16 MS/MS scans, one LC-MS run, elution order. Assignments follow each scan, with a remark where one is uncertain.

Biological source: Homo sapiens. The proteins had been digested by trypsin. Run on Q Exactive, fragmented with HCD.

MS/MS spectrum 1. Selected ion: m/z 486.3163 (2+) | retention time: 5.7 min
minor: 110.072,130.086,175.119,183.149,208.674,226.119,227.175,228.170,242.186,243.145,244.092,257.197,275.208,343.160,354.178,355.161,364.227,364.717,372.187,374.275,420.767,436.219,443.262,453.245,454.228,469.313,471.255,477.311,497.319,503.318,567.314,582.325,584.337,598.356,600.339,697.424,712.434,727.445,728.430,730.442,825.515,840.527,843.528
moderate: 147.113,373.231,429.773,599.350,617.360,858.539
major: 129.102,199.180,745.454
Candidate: IIKNEVKK
Est. probability: 99%
Lower-ranked matches: none close
Cleavages seen: 7 of 7
What each peak is:
  147.113 y1
  275.208 y2
  374.275 y3
  503.318 y4
  617.360 y5
  745.454 y6
  373.231 y6++
  858.539 y7
  429.773 y7++
  227.175 b2
  469.313 b4
  598.356 b5
  697.424 b6
  825.515 b7
  129.102 y1-H2O
  130.086 y1-NH3
  257.197 y2-H2O
  599.350 y5-H2O
  600.339 y5-NH3
  727.445 y6-H2O
  728.430 y6-NH3
  364.227 y6-H2O++
  364.717 y6-NH3++
  840.527 y7-H2O
  420.767 y7-H2O++
  199.180 a2
  477.311 parent-H2O++
  228.170 internal-VK
  242.186 internal-IK
  243.145 internal-KN
  244.092 internal-NE
  343.160 internal-NEV
  354.178 internal-KNE-H2O
  372.187 internal-KNE
  471.255 internal-KNEV

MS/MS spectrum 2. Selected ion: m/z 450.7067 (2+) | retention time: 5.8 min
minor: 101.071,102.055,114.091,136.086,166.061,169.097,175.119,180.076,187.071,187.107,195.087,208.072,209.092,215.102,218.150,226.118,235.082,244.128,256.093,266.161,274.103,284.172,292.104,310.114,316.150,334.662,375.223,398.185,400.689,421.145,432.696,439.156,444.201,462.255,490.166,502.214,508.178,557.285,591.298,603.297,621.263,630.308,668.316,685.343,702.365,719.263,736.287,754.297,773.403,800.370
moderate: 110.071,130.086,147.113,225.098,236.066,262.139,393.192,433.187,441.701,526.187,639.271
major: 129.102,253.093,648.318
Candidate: DHGESLDK
Est. probability: 99%
Lower-ranked matches: none close
Cleavages seen: 7 of 7
What each peak is:
  147.113 y1
  262.139 y2
  375.223 y3
  462.255 y4
  591.298 y5
  648.318 y6
  393.192 y7++
  253.093 b2
  310.114 b3
  439.156 b4
  526.187 b5
  639.271 b6
  754.297 b7
  129.102 y1-H2O
  130.086 y1-NH3
  244.128 y2-H2O
  630.308 y6-H2O
  316.150 y6-NH3++
  235.082 b2-H2O
  292.104 b3-H2O
  421.145 b4-H2O
  508.178 b5-H2O
  621.263 b6-H2O
  736.287 b7-H2O
  225.098 a2
  441.701 parent-H2O++
  187.071 internal-GE
  195.087 internal-HG
  256.093 internal-GES-H2O
  274.103 internal-GES
  102.055 imm E
  110.071 imm H

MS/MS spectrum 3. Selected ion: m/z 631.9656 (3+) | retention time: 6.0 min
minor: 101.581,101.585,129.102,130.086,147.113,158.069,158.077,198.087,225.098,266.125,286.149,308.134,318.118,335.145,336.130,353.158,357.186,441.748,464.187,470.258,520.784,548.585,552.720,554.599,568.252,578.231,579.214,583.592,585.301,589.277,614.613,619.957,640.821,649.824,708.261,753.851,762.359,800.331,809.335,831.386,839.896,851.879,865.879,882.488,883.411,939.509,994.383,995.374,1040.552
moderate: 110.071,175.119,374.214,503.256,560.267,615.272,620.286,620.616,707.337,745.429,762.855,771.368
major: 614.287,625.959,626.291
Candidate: QSHQDEETGHGQRGSIK
Est. probability: 99%
Lower-ranked matches: none close
Cleavages seen: 11 of 16
What each peak is:
  147.113 y1
  745.429 y7
  882.488 y8
  441.748 y8++
  939.509 y9
  470.258 y9++
  1040.552 y10
  520.784 y10++
  585.301 y11++
  649.824 y12++
  707.337 y13++
  771.368 y14++
  839.896 y15++
  560.267 y15+++
  883.411 y16++
  589.277 y16+++
  353.158 b3
  129.102 y1-H2O
  130.086 y1-NH3
  640.821 y12-H2O++
  762.359 y14-H2O++
  762.855 y14-NH3++
  831.386 y15-NH3++
  198.087 b2-H2O
  335.145 b3-H2O
  336.130 b3-NH3
  464.187 b4-NH3
  578.231 b5-H2O
  579.214 b5-NH3
  708.261 b6-NH3
  994.383 b9-H2O
  995.374 b9-NH3
  809.335 b15-NH3++
  865.879 b16-NH3++
  625.959 parent-H2O+++
  626.291 parent-NH3+++
  225.098 internal-SH
  266.125 internal-HQ
  110.071 imm H

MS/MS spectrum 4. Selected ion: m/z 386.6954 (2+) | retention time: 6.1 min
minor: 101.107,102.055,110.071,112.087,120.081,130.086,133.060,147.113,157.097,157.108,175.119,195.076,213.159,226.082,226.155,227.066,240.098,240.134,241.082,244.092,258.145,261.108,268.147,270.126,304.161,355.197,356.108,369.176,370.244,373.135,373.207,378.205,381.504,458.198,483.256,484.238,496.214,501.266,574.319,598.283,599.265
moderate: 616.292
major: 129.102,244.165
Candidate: GVDQEPK
Est. probability: 99%
Lower-ranked matches: none close
Cleavages seen: 5 of 6
What each peak is:
  147.113 y1
  244.165 y2
  373.207 y3
  501.266 y4
  616.292 y5
  157.097 b2
  130.086 y1-NH3
  226.155 y2-H2O
  355.197 y3-H2O
  483.256 y4-H2O
  484.238 y4-NH3
  598.283 y5-H2O
  599.265 y5-NH3
  129.102 a2
  244.092 internal-DQ
  373.135 internal-DQE
  101.107 imm K
  102.055 imm E

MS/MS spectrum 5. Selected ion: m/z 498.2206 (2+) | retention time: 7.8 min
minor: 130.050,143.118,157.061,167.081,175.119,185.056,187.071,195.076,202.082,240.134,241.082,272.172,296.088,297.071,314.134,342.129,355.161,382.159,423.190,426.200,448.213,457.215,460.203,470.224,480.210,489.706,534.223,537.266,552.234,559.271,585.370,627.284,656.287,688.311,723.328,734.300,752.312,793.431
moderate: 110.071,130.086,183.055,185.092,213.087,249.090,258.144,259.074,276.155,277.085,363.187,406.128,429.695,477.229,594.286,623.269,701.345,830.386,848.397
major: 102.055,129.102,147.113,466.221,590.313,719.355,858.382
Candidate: M(+15.99)EELNSEK
Est. probability: 99%
Lower-ranked matches: none close
Cleavages seen: 7 of 7
What each peak is:
  147.113 y1
  276.155 y2
  363.187 y3
  477.229 y4
  590.313 y5
  719.355 y6
  848.397 y7
  277.085 b2
  406.128 b3
  129.102 y1-H2O
  130.086 y1-NH3
  258.144 y2-H2O
  460.203 y4-NH3
  701.345 y6-H2O
  830.386 y7-H2O
  213.087 b2-CH4SO
  259.074 b2-H2O
  342.129 b3-CH4SO
  656.287 b6-CH4SO
  249.090 a2
  466.221 parent-CH4SO++
  489.706 parent-NH3++
  202.082 internal-NS
  102.055 imm E

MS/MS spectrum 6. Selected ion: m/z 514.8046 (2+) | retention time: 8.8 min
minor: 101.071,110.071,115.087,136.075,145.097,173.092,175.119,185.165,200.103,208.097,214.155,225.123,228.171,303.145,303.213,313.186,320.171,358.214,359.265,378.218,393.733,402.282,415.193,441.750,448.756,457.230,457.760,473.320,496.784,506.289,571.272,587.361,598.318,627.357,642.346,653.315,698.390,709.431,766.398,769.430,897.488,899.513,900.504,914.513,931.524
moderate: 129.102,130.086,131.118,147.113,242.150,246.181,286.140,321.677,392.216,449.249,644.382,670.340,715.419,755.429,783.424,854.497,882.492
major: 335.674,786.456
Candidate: YRHNVLVK
Est. probability: 99%
Lower-ranked matches: none close
Cleavages seen: 6 of 7
What each peak is:
  147.113 y1
  246.181 y2
  359.265 y3
  709.431 y6
  320.171 b2
  457.230 b3
  571.272 b4
  286.140 b4++
  670.340 b5
  335.674 b5++
  783.424 b6
  392.216 b6++
  882.492 b7
  441.750 b7++
  129.102 y1-H2O
  130.086 y1-NH3
  228.171 y2-H2O
  303.145 b2-NH3
  653.315 b5-NH3
  766.398 b6-NH3
  642.346 a5
  755.429 a6
  854.497 a7
  506.289 parent-NH3++
  110.071 imm H
  136.075 imm Y

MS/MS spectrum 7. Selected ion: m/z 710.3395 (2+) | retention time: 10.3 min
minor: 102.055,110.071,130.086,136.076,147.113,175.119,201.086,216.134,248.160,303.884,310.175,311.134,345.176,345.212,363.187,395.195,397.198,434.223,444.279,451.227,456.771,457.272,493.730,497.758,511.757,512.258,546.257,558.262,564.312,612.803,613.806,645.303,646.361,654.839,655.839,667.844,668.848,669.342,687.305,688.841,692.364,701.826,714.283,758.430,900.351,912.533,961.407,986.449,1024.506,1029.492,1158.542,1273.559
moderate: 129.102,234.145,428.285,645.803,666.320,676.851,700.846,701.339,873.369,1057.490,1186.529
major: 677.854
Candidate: NRSAEEGELAESK
Est. probability: 98%
Lower-ranked matches: none close
Cleavages seen: 7 of 12
What each peak is:
  147.113 y1
  234.145 y2
  363.187 y3
  434.223 y4
  558.262 b5
  687.305 b6
  873.369 b8
  986.449 b9
  493.730 b9++
  1057.490 b10
  1186.529 b11
  1273.559 b12
  129.102 y1-H2O
  130.086 y1-NH3
  216.134 y2-H2O
  345.176 y3-H2O
  1029.492 a10
  1158.542 a11
  701.339 parent-H2O++
  701.826 parent-NH3++
  102.055 imm E

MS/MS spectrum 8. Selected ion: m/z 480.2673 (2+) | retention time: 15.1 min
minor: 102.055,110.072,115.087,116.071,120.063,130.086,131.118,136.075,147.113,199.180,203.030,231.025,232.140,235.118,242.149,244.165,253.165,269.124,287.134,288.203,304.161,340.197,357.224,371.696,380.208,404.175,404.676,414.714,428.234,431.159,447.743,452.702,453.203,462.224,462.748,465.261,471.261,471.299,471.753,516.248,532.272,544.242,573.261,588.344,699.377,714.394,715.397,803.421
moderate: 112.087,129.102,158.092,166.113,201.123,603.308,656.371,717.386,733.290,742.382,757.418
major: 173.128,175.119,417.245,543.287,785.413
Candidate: SLRADIER
Est. probability: 99%
Lower-ranked matches: none close
Cleavages seen: 6 of 7
What each peak is:
  175.119 y1
  304.161 y2
  417.245 y3
  532.272 y4
  603.308 y5
  380.208 y6++
  201.123 b2
  357.224 b3
  543.287 b5
  656.371 b6
  785.413 b7
  158.092 y1-NH3
  287.134 y2-NH3
  742.382 y6-NH3
  371.696 y6-NH3++
  428.234 y7-NH3++
  340.197 b3-NH3
  173.128 a2
  757.418 a7
  471.261 parent-H2O++
  471.753 parent-NH3++
  102.055 imm E
  112.087 imm R-NH3

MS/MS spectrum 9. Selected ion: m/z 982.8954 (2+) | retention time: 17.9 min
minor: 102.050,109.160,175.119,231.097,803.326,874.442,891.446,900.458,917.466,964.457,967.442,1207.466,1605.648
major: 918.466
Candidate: TEEPATEEEEESAGDGER
Est. probability: 60%
Lower-ranked matches: none close
What each peak is:
  175.119 y1
  1207.466 y11
  1605.648 y15
  803.326 y15++
  231.097 b2

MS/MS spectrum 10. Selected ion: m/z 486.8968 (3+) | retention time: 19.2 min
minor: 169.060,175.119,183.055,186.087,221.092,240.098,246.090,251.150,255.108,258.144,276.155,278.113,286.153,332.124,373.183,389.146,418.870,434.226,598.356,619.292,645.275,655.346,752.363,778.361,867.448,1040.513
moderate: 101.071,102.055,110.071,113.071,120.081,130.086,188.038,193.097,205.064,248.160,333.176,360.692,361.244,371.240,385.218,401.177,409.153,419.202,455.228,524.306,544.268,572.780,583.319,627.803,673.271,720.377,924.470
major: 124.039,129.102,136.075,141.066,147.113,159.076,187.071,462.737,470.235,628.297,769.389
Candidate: GEQGYGFHLHGEK
Est. probability: 99%
Lower-ranked matches: none close
Cleavages seen: 11 of 12
What each peak is:
  147.113 y1
  276.155 y2
  333.176 y3
  470.235 y4
  583.319 y5
  720.377 y6
  360.692 y6++
  867.448 y7
  434.226 y7++
  924.470 y8
  462.737 y8++
  544.268 y9++
  572.780 y10++
  187.071 b2
  129.102 y1-H2O
  130.086 y1-NH3
  258.144 y2-H2O
  627.803 y11-H2O++
  628.297 y11-NH3++
  169.060 b2-H2O
  159.076 a2
  186.087 internal-QG
  193.097 internal-GY-CO
  221.092 internal-GY
  251.150 internal-HL
  278.113 internal-GYG
  101.071 imm Q
  102.055 imm E
  110.071 imm H
  120.081 imm F
  136.075 imm Y

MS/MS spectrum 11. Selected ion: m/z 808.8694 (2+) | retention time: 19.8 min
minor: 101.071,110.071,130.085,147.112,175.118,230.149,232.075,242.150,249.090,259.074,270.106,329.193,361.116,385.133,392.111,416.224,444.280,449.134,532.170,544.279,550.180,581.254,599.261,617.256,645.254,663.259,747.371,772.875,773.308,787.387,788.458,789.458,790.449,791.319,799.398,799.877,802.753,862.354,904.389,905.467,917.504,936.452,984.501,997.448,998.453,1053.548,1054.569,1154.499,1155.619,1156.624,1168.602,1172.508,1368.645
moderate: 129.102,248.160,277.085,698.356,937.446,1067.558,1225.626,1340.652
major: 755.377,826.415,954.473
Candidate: M(+15.99)EDGTLQAGPGGASGPR
Est. probability: 99%
Lower-ranked matches: none close
Cleavages seen: 12 of 16
What each peak is:
  175.118 y1
  329.193 y3
  416.224 y4
  544.279 y6
  698.356 y8
  755.377 y9
  826.415 y10
  954.473 y11
  1067.558 y12
  1168.602 y13
  1225.626 y14
  1340.652 y15
  277.085 b2
  392.111 b3
  449.134 b4
  550.180 b5
  663.259 b6
  791.319 b7
  862.354 b8
  937.446 y11-NH3
  259.074 b2-H2O
  385.133 b4-CH4SO
  532.170 b5-H2O
  645.254 b6-H2O
  773.308 b7-H2O
  249.090 a2
  242.150 internal-LQ
  101.071 imm Q

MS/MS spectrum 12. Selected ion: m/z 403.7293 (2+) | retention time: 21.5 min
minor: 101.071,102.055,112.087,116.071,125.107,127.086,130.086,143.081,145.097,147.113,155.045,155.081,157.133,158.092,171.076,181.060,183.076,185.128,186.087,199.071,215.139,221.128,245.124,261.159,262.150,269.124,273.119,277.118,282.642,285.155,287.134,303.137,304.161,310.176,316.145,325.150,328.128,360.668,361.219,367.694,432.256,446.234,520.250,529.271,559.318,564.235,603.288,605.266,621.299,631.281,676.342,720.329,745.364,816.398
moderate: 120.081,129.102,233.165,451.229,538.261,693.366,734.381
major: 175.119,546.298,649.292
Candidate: LFNAVSR
Est. probability: 99%
Lower-ranked matches: none close
Cleavages seen: 6 of 6
What each peak is:
  175.119 y1
  262.150 y2
  361.219 y3
  432.256 y4
  546.298 y5
  693.366 y6
  261.159 b2
  446.234 b4
  158.092 y1-NH3
  245.124 y2-NH3
  529.271 y5-NH3
  676.342 y6-NH3
  233.165 a2
  285.155 internal-NAV
  112.087 imm R-NH3
  120.081 imm F

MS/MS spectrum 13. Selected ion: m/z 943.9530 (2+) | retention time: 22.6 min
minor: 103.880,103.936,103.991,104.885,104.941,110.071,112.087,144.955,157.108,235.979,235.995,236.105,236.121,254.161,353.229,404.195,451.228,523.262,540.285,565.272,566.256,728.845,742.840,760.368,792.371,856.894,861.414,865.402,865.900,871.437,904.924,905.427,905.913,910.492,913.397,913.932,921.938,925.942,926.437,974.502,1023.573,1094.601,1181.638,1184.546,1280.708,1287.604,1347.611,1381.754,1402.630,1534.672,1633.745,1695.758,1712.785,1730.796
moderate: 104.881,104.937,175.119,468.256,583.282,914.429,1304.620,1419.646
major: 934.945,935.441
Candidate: RPVDDGGSEITGYHVER
Est. probability: 99%
Lower-ranked matches: none close
Cleavages seen: 13 of 16
What each peak is:
  175.119 y1
  540.285 y4
  760.368 y6
  861.414 y7
  974.502 y8
  1304.620 y12
  1419.646 y13
  1534.672 y14
  1633.745 y15
  1730.796 y16
  865.900 y16++
  254.161 b2
  353.229 b3
  468.256 b4
  583.282 b5
  913.397 b9
  1184.546 b12
  1347.611 b13
  742.840 b14++
  792.371 b15++
  1712.785 b16
  856.894 b16++
  157.108 y1-H2O
  523.262 y4-NH3
  1287.604 y12-NH3
  1402.630 y13-NH3
  451.228 b4-NH3
  565.272 b5-H2O
  566.256 b5-NH3
  1695.758 b16-NH3
  934.945 parent-H2O++
  935.441 parent-NH3++
  110.071 imm H
  112.087 imm R-NH3

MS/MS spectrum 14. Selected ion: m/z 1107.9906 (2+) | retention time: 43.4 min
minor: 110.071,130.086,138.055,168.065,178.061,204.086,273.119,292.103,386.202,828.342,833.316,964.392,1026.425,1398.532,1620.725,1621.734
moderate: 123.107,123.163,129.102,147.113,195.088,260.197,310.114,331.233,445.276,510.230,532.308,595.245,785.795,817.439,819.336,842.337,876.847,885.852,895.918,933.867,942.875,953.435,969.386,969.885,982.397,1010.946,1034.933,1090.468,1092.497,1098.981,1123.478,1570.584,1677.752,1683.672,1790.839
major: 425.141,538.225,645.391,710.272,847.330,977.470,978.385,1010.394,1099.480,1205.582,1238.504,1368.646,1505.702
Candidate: GHDDLGDHYLDC(+57.02)GDLSNALK
Est. probability: 99%
Lower-ranked matches: none close
Cleavages seen: 17 of 19
What each peak is:
  147.113 y1
  260.197 y2
  331.233 y3
  445.276 y4
  532.308 y5
  645.391 y6
  817.439 y8
  977.470 y9
  1092.497 y10
  1205.582 y11
  1368.646 y12
  1505.702 y13
  1620.725 y14
  1677.752 y15
  1790.839 y16
  895.918 y16++
  953.435 y17++
  1010.946 y18++
  195.088 b2
  310.114 b3
  425.141 b4
  538.225 b5
  595.245 b6
  710.272 b7
  847.330 b8
  1010.394 b9
  1123.478 b10
  1238.504 b11
  1398.532 b12
  1570.584 b14
  785.795 b14++
  1683.672 b15
  842.337 b15++
  885.852 b16++
  942.875 b17++
  978.385 b18++
  1034.933 b19++
  129.102 y1-H2O
  130.086 y1-NH3
  292.103 b3-H2O
  876.847 b16-H2O++
  933.867 b17-H2O++
  969.386 b18-H2O++
  969.885 b18-NH3++
  1026.425 b19-NH3++
  510.230 a5
  819.336 a8
  982.397 a9
  1098.981 parent-H2O++
  1099.480 parent-NH3++
  273.119 internal-SNA
  386.202 internal-LSNA
  110.071 imm H
  1621.734 y14 13C

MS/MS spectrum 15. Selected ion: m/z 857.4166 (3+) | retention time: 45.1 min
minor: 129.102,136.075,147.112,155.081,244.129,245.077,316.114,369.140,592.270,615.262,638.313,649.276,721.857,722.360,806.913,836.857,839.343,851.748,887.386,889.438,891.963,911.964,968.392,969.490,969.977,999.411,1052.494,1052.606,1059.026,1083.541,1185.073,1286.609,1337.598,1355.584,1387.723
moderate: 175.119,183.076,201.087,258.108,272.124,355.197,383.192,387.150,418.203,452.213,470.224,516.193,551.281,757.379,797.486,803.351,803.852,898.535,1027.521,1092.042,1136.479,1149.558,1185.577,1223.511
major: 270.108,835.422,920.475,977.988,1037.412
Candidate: LRLTVVDTPGYGDAINC(+57.02)RDC(+57.02)FK
Est. probability: 90%
Lower-ranked matches: none close
Cleavages seen: 8 of 21
What each peak is:
  147.112 y1
  999.411 y7
  592.270 y9++
  1355.584 y11
  836.857 y14++
  887.386 y15++
  797.486 b7
  898.535 b8
  1052.606 b10
  1387.723 b13
  1059.026 b19++
  129.102 y1-H2O
  851.748 parent-NH3+++
  136.075 imm Y

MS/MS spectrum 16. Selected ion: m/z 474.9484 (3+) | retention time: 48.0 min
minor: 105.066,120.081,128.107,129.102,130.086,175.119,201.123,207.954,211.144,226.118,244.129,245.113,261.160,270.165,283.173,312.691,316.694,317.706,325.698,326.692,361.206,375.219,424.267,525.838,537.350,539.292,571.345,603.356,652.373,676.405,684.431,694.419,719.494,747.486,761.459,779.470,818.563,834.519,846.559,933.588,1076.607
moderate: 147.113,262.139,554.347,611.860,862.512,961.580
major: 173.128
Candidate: SIDGPIRLPIVDK
Est. probability: 99%
Lower-ranked matches: none close
Cleavages seen: 8 of 12
What each peak is:
  147.113 y1
  262.139 y2
  361.206 y3
  571.345 y5
  684.431 y6
  525.838 y9++
  554.347 y10++
  611.860 y11++
  201.123 b2
  129.102 y1-H2O
  130.086 y1-NH3
  244.129 y2-H2O
  245.113 y2-NH3
  173.128 a2
  211.144 internal-PI
  424.267 internal-GPIR